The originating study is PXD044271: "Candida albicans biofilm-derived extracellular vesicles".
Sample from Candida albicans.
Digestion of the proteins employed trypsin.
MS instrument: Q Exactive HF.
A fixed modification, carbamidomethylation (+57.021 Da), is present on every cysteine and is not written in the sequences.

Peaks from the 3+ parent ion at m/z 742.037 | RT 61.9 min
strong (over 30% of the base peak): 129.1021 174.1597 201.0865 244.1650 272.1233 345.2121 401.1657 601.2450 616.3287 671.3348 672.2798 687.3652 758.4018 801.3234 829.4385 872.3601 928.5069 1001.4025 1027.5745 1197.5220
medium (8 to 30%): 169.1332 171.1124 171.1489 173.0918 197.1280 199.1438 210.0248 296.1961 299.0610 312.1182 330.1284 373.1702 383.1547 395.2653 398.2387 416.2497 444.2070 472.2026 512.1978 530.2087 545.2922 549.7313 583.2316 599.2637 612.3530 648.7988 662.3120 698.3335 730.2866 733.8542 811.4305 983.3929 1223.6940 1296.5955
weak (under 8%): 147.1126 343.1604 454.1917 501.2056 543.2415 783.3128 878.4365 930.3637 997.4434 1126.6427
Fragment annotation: 129.10: y1-H2O, 147.11: y1, 169.13: int PV-CO, 171.11: int VA, 171.15: int VV-CO, 173.09: a2, 197.13: int PV, 199.14: int VV, 201.09: b2, 244.17: y2, 272.12: b3, 296.20: int PVV, 312.12: int EAE-H2O, 330.13: int EAE, 343.16: int AAAE, 345.21: y3, 373.17: a4, 383.15: b4-H2O, 395.27: int PVVV, 398.24: y4-H2O, 401.17: b4, 416.25: y4, 444.21: a5, 454.19: b5-H2O, 472.20: b5, 545.29: y5, 583.23: b6-H2O, 601.25: b6, 612.35: y13++, 616.33: y6, 672.28: b7, 687.37: y7, 758.40: y8, 783.31: b8-H2O, 801.32: b8, 811.43: y9-H2O, 829.44: y9, 872.36: b9, 928.51: y10, 983.39: b10-H2O, 1001.40: b10, 1027.57: y11, 1126.64: y12, 1197.52: b12, 1223.69: y13, 1296.60: b13
Best candidate: AEAEAEAEAEPVVVAAAAEATPK
Probability: 0.99
Modifications: none | Molecular formula: C95H154N24O37 | Matched intensity: 81% | Bonds covered: 21 of 22 | Protein's organism: Candida albicans | Observed mass: 2223.089 Da | Residues the ladder does not order: A1-E2